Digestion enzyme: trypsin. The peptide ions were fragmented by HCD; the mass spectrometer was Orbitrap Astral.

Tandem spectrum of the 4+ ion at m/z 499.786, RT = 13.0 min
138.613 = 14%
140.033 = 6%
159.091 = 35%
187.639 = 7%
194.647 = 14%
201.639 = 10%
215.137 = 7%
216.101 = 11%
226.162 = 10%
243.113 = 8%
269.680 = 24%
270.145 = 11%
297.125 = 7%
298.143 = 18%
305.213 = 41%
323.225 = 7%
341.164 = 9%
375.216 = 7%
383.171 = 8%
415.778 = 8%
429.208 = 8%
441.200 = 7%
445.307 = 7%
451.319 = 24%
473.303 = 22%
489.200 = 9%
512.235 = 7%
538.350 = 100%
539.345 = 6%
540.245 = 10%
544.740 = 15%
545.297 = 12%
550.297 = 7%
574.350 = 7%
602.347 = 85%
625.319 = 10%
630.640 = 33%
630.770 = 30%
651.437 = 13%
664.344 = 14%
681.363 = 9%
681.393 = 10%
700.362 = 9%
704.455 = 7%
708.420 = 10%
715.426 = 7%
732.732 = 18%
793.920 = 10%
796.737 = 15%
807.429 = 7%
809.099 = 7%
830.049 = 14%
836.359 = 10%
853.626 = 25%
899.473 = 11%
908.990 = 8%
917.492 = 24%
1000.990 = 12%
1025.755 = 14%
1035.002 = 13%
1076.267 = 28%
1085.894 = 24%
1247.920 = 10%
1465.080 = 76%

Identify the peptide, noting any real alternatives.
(tmtpro)-PAEIDSLWEISK(tmtpro)
Estimated probability: 99%

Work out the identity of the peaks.
y2 (538.350), b3 (602.347), intact tag (305.213), imm(W) (159.091), b6 (917.492), y2++ (269.680), y1 (451.319), b2 (473.303), y3 (651.437), b6-H2O (899.473), y1++ (226.162), a2 (445.307), b4 (715.426), a3 (574.350)

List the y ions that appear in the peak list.
y1, y2 and y3.

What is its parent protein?
NADH dehydrogenase [ubiquinone] flavoprotein 1, mitochondrial (NDUFV1, P49821), residues 406 to 417.

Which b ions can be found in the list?
b2, b3, b4 and b6.

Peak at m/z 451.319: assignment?
What appears at m/z 451.319 is y1, namely the last residue (K), charge 1+.